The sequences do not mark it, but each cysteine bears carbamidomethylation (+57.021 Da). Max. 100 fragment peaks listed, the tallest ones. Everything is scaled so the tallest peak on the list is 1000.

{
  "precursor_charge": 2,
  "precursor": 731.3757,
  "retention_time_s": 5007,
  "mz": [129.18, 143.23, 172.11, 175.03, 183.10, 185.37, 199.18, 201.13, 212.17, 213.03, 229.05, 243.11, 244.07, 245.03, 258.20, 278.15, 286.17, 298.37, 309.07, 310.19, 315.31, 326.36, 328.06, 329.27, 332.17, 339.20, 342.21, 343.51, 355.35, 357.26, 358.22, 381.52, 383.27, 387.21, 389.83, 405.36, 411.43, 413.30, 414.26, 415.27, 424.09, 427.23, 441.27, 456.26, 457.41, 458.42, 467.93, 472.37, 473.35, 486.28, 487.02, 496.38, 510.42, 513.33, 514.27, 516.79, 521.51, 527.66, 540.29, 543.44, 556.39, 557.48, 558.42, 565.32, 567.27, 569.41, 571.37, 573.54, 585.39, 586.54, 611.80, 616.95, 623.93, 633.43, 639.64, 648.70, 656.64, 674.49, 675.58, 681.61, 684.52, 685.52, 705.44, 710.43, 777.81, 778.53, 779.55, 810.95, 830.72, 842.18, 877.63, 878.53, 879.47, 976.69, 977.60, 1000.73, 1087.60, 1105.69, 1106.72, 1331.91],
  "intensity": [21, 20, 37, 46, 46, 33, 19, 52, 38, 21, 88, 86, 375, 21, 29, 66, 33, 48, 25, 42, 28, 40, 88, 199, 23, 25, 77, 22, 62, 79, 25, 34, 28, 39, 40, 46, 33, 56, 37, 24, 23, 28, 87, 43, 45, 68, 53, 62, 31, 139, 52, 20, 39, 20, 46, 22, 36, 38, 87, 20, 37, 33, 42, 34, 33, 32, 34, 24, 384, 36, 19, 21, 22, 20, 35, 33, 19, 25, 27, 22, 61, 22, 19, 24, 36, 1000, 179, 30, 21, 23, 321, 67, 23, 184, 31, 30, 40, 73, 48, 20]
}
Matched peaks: {"y3": 405.36, "y6": 778.53, "y7": 877.63, "y8": 976.69, "y9": 1105.69, "b2": 129.18, "b3": 244.07, "b4": 357.26, "b5": 486.28, "b6": 585.39, "b7": 684.52, "y9-H2O": 1087.60, "b4-H2O": 339.20, "a4": 329.27, "a5": 458.42, "b4 M+1": 358.22, "b6 M+1": 586.54, "b7 M+1": 685.52, "y6 M+1": 779.55, "y7 M+1": 878.53, "y8 M+1": 977.60, "y9 M+1": 1106.72}
Suggested sequence: AGDIEVVPFEVMR [99%]
Modified residues: none
Molecular formula: C65H104N16O20S
Precursor error: +2.4 ppm
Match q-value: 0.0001
Precursor neutral mass: 1460.737 Da
Order taken from the database: A1-G2, P8-E10, V11-R13

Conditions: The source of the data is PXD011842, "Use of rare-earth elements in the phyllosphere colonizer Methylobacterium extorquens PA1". The sample was obtained from Methylorubrum extorquens PA1. Sample conditions: strain: PA1; material: bacterial cells. Digest: trypsin. Data were collected with HCD fragmentation on Orbitrap Fusion. Fragment tolerance: 0.5 m/z.